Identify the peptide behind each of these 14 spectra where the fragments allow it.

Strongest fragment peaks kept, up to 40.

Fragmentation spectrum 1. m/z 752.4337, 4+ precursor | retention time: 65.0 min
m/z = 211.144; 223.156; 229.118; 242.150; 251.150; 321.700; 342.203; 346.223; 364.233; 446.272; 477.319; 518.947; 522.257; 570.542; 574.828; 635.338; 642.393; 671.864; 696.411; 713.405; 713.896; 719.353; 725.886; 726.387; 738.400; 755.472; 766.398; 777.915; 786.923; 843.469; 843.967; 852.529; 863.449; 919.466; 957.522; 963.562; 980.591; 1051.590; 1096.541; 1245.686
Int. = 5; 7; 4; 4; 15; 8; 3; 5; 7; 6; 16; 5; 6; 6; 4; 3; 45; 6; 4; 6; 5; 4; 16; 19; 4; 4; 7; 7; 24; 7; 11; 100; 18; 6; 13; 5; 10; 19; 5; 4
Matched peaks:
  211.144 internal LP
  223.156 a_2
  229.118 internal LD
  242.150 internal LQ
  251.150 b_2
  321.700 y_6²⁺
  342.203 internal LLD
  346.223 b_3-H2O
  364.233 b_3
  446.272 y_4
  477.319 b_4
  522.257 internal PPPTE
  574.828 b_9²⁺
  635.338 internal PPPTEL
  642.393 y_6
  713.405 b_12-H2O²⁺
  713.896 b_12-NH3²⁺
  755.472 y_7
  777.915 b_13-H2O²⁺
  786.923 b_13²⁺
  843.469 b_14²⁺
  843.967 b_14²⁺ M+1
  852.529 y_8
  957.522 b_16²⁺
  963.562 y_9-NH3
  980.591 y_9
  1051.590 b_8
  1245.686 b_10
Possible identities:
#1 HLILPEK[Carbamidomethyl]YPPPTELLDLQPLPVSALR [toss-up, 55%]
#2 HLILPE[Carbamidomethyl]KYPPPTELLDLQPLPVSALR [long shot, 20%]
These differ only in where the modification sits.
Observed mass: 3005.706 Da

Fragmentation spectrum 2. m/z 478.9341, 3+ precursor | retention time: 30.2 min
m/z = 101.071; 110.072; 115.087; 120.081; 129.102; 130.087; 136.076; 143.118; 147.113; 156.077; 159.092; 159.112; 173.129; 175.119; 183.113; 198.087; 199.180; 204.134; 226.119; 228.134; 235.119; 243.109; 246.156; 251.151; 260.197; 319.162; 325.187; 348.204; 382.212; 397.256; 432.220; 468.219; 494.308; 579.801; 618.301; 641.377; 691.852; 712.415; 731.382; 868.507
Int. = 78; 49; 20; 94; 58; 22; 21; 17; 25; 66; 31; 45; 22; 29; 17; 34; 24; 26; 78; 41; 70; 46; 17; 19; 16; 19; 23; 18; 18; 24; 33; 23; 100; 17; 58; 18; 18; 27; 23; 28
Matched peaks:
  101.071 a_1
  110.072 imm(H)
  120.081 imm(F)
  129.102 y_1-H2O
  130.087 y_1-NH3
  147.113 y_1
  226.119 internal PQ
  228.134 internal QV
  235.119 internal PH
  243.109 b_2
  251.151 internal HI
  260.197 y_2
  325.187 internal PQV
  348.204 internal PHI
  397.256 y_3
  468.219 b_4
  494.308 y_4
  641.377 y_5
  712.415 y_6
  868.507 y_8
Possible identities:
#1 [Carbamidomethyl]-ANPQVGVAFPHIK [likely, 75%]
Observed mass: 1433.780 Da

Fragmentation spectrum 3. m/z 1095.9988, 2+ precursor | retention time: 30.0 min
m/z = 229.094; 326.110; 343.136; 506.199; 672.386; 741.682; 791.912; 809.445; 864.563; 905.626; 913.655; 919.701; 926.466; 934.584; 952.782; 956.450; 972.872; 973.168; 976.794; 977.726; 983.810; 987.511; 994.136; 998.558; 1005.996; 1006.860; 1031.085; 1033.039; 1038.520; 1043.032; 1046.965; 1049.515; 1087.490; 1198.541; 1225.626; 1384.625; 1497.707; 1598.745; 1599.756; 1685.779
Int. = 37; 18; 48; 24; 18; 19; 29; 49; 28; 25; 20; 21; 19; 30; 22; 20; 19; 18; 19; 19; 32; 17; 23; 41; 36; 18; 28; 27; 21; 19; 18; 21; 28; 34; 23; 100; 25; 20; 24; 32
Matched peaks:
  229.094 b_2
  326.110 b_3-NH3
  343.136 b_3
  506.199 b_4
  672.386 y_5
  809.445 y_6
  1038.520 y_8
  1087.490 parent-NH3²⁺
  1198.541 y_9
  1384.625 y_10
  1497.707 y_11
  1598.745 y_12
  1599.756 y_12 M+1
  1685.779 y_13
Possible identities:
#1 NNNYSTIWC[Carbamidomethyl]NDHFIH[Carbamidomethyl]AK [likely, 65%]
Observed mass: 2189.983 Da

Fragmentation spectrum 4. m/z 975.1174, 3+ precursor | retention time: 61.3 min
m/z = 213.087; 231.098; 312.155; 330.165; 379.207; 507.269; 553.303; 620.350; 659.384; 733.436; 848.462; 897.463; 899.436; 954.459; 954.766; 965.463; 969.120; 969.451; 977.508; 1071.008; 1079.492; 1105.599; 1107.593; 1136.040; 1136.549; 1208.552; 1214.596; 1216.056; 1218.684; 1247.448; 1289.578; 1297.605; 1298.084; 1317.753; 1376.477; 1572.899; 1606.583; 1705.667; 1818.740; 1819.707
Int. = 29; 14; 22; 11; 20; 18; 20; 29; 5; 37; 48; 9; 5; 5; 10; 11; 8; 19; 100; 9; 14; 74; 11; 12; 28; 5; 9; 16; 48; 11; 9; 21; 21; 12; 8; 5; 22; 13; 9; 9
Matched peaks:
  213.087 b_2-H2O
  231.098 b_2
  312.155 b_3-H2O
  330.165 b_3
  379.207 y_3
  507.269 y_4
  553.303 y_9²⁺
  620.350 y_5
  659.384 y_11²⁺
  733.436 y_6
  848.462 y_7
  977.508 y_8
  1079.492 y_18²⁺
  1105.599 y_9
  1136.040 y_19²⁺
  1136.549 y_19²⁺ M+1
  1216.056 y_20²⁺
  1218.684 y_10
  1247.448 b_10
  1317.753 y_11
  1606.583 b_13
  1818.740 b_15
Possible identities:
#1 ETVYC[Carbamidomethyl]LNDDDETEVLKEDIIQGFR and a sodium ion in place of a proton (+21.982 Da), position not fixed by the fragments [very likely, 90%]
Protein's organism: Homo sapiens | Observed mass: 2922.330 Da

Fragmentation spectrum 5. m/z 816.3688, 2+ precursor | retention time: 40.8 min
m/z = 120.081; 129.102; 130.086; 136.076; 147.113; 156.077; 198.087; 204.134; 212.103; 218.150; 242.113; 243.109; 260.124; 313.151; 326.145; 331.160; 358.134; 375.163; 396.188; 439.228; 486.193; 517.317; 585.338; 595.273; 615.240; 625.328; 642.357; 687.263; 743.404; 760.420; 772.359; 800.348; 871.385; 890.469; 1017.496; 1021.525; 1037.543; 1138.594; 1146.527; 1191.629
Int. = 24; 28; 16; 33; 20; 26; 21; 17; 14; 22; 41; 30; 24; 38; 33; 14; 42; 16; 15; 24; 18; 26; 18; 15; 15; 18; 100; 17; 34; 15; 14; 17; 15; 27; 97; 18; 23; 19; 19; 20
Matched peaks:
  129.102 y_1-H2O
  130.086 y_1-NH3
  147.113 y_1
  218.150 y_2
  243.109 b_2
  358.134 b_3
  486.193 b_4
  517.317 y_4
  615.240 b_5
  760.420 y_6
  1017.496 y_8
  1146.527 y_9
Possible identities:
#1 [Carbamidomethyl]-ANDQEPC[Carbamidomethyl]GWWLAK [likely, 75%]
Observed mass: 1630.723 Da

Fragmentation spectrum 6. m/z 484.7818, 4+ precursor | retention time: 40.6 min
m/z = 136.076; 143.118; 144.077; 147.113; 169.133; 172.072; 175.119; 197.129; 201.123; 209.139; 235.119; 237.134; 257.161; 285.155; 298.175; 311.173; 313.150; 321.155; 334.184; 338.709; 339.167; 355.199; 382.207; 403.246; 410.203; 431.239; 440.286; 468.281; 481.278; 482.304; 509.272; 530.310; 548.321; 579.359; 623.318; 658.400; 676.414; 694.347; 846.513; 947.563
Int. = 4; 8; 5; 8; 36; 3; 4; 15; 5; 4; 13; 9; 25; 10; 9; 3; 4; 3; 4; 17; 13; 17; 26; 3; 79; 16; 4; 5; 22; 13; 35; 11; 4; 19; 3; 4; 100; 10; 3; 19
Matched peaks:
  144.077 a_1
  147.113 y_1
  169.133 internal VP-CO
  172.072 b_1
  197.129 internal VP
  201.123 internal VT
  209.139 internal HV-CO
  235.119 internal PH
  237.134 internal HV
  257.161 a_2
  285.155 b_2
  298.175 internal PVT
  313.150 internal PSGA
  334.184 internal PHV
  338.709 y_6²⁺
  339.167 internal PPSG
  355.199 internal PVTG
  382.207 b_3
  410.203 internal PPSGA
  431.239 internal PPHV
  468.281 internal PVTGI
  482.304 y_4
  509.272 internal PPSGAV
  530.310 internal PPHVV
  579.359 y_5
  623.318 b_6
  676.414 y_6
  694.347 b_7
  846.513 y_8
  947.563 y_9
Possible identities:
#1 [Carbamidomethyl]-NLPPSGAVPVTGIPPHVVK [very likely, 90%]
Modifications: carbamidomethylation on the N-terminus | Molecular formula: C89H146N24O24 | Calculated monoisotopic mass: 1935.0942 Da | Explained intensity: 90% | Protein's organism: Homo sapiens | Observed mass: 1935.098 Da | Order taken from the database: P4-G6, V8-V10, G12-I13, H16-V18

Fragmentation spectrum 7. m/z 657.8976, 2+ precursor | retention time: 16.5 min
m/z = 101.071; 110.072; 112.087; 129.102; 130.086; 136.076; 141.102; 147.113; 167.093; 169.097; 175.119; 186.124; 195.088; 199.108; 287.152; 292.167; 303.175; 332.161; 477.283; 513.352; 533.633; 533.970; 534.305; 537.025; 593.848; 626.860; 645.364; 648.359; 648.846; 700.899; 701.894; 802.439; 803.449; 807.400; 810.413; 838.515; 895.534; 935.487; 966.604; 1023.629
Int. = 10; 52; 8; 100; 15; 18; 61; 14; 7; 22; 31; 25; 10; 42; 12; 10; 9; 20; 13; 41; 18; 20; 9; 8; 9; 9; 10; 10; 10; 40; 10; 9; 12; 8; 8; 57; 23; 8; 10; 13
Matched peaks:
  112.087 imm(R-NH3)
  129.102 y_1-H2O
  130.086 y_1-NH3
  136.076 imm(Y)
  147.113 y_1
  292.167 b_2
  477.283 b_3
  513.352 y_4
  593.848 y_9²⁺
  802.439 b_6
  838.515 y_7
  1023.629 y_8
Possible identities:
#1 KYK[Carbamidomethyl]PLDLRPK [likely, 65%]
#2 K[Carbamidomethyl]YKPLDLRPK [long shot, 10%]
These differ only in where the modification sits.
Observed mass: 1313.781 Da

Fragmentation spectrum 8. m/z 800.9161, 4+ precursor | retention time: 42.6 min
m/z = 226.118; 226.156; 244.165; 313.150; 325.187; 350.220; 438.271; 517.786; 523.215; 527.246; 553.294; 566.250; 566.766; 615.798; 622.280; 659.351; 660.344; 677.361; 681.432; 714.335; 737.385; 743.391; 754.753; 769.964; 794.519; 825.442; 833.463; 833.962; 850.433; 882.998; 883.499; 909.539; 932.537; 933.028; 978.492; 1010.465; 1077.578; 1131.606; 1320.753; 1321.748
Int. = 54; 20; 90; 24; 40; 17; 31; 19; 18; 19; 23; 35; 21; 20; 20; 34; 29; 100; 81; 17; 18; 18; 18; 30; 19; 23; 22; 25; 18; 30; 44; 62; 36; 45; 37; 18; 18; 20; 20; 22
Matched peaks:
  226.156 y_2-H2O
  244.165 y_2
  313.150 internal PQS
  325.187 internal PQV
  438.271 internal LPQV
  527.246 internal PTNVD
  659.351 b_6-H2O
  677.361 b_6
  681.432 y_6
  794.519 y_7
  909.539 y_8
  1320.753 y_12
  1321.748 y_12 M+1
Possible identities:
#1 KFSNSIPQSQTGNSETATPTNVDLPQVIPK as its M+2 isotope [toss-up, 60%]
Observed mass: 3199.635 Da (M+2 peak)

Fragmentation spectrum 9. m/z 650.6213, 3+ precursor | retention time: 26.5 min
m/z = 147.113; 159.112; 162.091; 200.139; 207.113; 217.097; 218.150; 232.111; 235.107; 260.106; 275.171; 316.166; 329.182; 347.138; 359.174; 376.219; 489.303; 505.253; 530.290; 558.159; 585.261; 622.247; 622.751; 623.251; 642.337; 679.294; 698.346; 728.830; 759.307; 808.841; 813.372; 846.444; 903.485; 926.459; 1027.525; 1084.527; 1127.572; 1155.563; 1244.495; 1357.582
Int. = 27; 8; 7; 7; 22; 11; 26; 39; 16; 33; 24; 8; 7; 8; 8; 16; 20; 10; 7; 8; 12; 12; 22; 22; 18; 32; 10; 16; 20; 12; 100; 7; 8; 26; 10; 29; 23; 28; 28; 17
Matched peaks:
  147.113 y_1
  200.139 y_2-H2O
  207.113 a_2
  217.097 b_2-H2O
  218.150 y_2
  235.107 b_2
  316.166 b_3-H2O
  329.182 y_3-H2O
  347.138 internal SVC[Carbamidomethyl]
  359.174 internal VC[Carbamidomethyl]V
  622.247 y_5
  622.751 y_10²⁺
  623.251 y_10²⁺ M+1
  679.294 y_11²⁺
  728.830 y_12²⁺
  759.307 y_6
  808.841 y_13²⁺
  1244.495 y_10
  1357.582 y_11
Possible identities:
#1 FSVC[Carbamidomethyl]VLGD[Carbamidomethyl]QQHC[Carbamidomethyl]DEAK [likely, 65%]
Observed mass: 1948.842 Da

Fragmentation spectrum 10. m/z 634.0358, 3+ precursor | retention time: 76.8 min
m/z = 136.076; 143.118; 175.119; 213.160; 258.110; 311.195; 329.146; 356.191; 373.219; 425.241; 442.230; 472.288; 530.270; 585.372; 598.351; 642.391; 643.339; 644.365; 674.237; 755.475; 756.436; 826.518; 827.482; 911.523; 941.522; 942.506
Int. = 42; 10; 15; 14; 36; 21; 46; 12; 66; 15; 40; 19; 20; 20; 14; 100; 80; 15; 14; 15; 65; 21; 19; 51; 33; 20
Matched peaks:
  136.076 imm(Y)
  175.119 y_1
  213.160 internal LV
  258.110 b_3
  329.146 b_4
  356.191 y_3-NH3
  373.219 y_3
  442.230 b_5
  472.288 y_4
  585.372 y_5
  642.391 y_6
  755.475 y_7
  826.518 y_8
  911.523 b_9
Possible identities:
#1 [Formyl]-ASAALLDKLYALGLVPTR [very likely, 90%]
Modifications: formylation on the N-terminus | Molecular formula: C87H146N22O25 | Calculated monoisotopic mass: 1899.0829 Da | Explained intensity: 61% | Protein's organism: Homo sapiens | Observed mass: 1899.086 Da | Order taken from the database: A1-A3, L6-L9, P16-T17

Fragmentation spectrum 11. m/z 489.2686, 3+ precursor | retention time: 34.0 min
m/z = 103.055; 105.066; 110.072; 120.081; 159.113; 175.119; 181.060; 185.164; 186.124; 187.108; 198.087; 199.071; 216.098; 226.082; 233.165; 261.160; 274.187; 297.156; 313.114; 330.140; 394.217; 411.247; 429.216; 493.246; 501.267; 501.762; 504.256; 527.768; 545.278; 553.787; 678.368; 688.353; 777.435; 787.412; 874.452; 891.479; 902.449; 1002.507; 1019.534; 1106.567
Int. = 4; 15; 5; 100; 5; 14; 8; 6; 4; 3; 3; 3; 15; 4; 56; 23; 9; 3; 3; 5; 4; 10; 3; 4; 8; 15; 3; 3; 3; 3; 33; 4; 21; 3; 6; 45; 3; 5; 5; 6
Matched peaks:
  110.072 imm(H)
  120.081 imm(F)
  159.113 internal VS-CO
  175.119 y_1
  187.108 internal VS
  198.087 internal SQ-H2O
  216.098 internal SQ
  233.165 a_2
  261.160 b_2
  274.187 y_2
  330.140 internal SQN
  394.217 y_3-NH3
  411.247 y_3
  501.267 y_9-H2O²⁺
  501.762 y_9-NH3²⁺
  545.278 y_10-NH3²⁺
  553.787 y_10²⁺
  678.368 y_6
  777.435 y_7
  874.452 y_8-NH3
  891.479 y_8
  1002.507 y_9-NH3
  1019.534 y_9
  1106.567 y_10
Possible identities:
#1 FLVSQNVD[Dehydrated]GLHVR [very likely, 85%]
Modifications: dehydration on D8 | Molecular formula: C66H104N20O18 | Calculated monoisotopic mass: 1464.7837 Da | Explained intensity: 84% | Protein's organism: Homo sapiens | Observed mass: 1464.784 Da | Order taken from the database: F1-L2, D8-L10

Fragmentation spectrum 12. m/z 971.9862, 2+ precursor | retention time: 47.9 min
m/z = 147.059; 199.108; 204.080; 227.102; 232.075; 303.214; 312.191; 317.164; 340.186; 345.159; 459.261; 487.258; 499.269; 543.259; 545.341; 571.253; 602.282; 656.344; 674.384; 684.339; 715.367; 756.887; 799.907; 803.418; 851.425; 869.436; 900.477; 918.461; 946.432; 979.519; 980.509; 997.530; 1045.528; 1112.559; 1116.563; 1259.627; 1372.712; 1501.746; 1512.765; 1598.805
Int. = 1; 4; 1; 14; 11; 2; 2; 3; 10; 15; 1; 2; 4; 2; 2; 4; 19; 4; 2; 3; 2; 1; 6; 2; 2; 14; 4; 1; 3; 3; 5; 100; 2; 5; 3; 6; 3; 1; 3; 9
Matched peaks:
  147.059 a_1
  199.108 internal PE-CO
  204.080 a_2
  227.102 internal PE
  232.075 b_2
  303.214 y_2
  317.164 a_3
  340.186 internal LPE
  345.159 b_3
  487.258 internal PEIF
  499.269 y_8²⁺
  543.259 a_5
  545.341 y_4
  571.253 b_5
  602.282 internal PEIFD
  656.344 a_6
  674.384 y_5
  684.339 b_6
  799.907 y_13²⁺
  803.418 y_6
  900.477 y_7
  946.432 b_8
  979.519 y_8-H2O
  980.509 y_8-NH3
  997.530 y_8
  1112.559 y_9
  1259.627 y_10
  1372.712 y_11
  1501.746 y_12
  1598.805 y_13
Possible identities:
#1 C[Propionamide]GLPEIFDPPEELERK [likely, 75%]
Observed mass: 1941.958 Da

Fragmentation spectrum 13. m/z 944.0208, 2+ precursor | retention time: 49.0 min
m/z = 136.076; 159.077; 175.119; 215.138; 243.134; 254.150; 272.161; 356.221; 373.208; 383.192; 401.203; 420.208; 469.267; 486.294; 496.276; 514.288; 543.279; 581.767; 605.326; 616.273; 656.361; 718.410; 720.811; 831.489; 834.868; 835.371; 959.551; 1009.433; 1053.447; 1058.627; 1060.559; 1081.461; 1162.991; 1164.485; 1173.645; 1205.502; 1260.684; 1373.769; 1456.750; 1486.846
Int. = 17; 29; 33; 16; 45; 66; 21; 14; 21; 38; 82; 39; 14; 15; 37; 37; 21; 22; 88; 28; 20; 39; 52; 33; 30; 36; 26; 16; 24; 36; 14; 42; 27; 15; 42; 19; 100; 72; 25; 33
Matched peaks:
  159.077 b_2
  215.138 internal TI
  243.134 internal IE
  254.150 b_3-H2O
  272.161 b_3
  356.221 internal IEI
  373.208 a_4
  383.192 b_4-H2O
  401.203 b_4
  420.208 y_4
  486.294 a_5
  496.276 b_5-H2O
  514.288 b_5
  605.326 y_5
  718.410 y_6
  831.489 y_7
  959.551 y_8
  1058.627 y_9
  1173.645 y_10
  1260.684 y_11
  1373.769 y_12
  1486.846 y_13
Possible identities:
#1 GTIEILSDVQLIK[Carbamidomethyl]TGDK [toss-up, 40%]
Observed mass: 1886.027 Da

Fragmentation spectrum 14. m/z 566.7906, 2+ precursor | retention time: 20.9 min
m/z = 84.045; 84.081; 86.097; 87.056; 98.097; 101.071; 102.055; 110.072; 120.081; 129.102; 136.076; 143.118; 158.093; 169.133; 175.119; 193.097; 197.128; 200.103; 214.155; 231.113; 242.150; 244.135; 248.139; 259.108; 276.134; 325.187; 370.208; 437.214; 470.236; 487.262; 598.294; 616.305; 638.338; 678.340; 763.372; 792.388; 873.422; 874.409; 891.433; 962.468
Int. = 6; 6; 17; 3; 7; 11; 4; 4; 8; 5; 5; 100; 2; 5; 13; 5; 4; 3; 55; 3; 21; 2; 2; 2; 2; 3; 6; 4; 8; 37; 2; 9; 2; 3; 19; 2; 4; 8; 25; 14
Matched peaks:
  84.045 imm(E-H2O)
  86.097 imm(L/I)
  101.071 imm(Q)
  102.055 imm(E)
  120.081 imm(F)
  143.118 a_1
  158.093 y_1-NH3
  175.119 y_1
  200.103 internal AQ
  214.155 a_2
  242.150 b_2
  244.135 y_4²⁺
  248.139 internal QF-CO
  276.134 internal QF
  370.208 b_3
  437.214 y_7-H2O²⁺
  470.236 y_4-NH3
  487.262 y_4
  598.294 y_5-H2O
  616.305 y_5
  763.372 y_6
  873.422 y_7-H2O
  874.409 y_7-NH3
  891.433 y_7
  962.468 y_8
Possible identities:
#1 [Carbamidomethyl]-LAQFEPSQR [very likely, 85%]
Modifications: carbamidomethylation on the N-terminus | Molecular formula: C49H77N15O16 | Calculated monoisotopic mass: 1131.5673 Da | Explained intensity: 87% | Protein's organism: Homo sapiens | Observed mass: 1131.567 Da | Order taken from the database: P6-Q8

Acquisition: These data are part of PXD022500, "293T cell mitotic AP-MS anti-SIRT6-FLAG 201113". Species of origin: Homo sapiens. The study asks how SIRT6 and the anaphase-promoting complex (APC/C) regulate each other during mitosis. HEK293T cells stably expressing FLAG-tagged SIRT6 or an empty vector were arrested in mitosis with paclitaxel, and anti-FLAG immunoprecipitates were analysed by affinity purification mass spectrometry to find SIRT6 interaction partners. The digest was prepared with trypsin. Spectra were acquired by HCD fragmentation; the instrument was Q Exactive HF.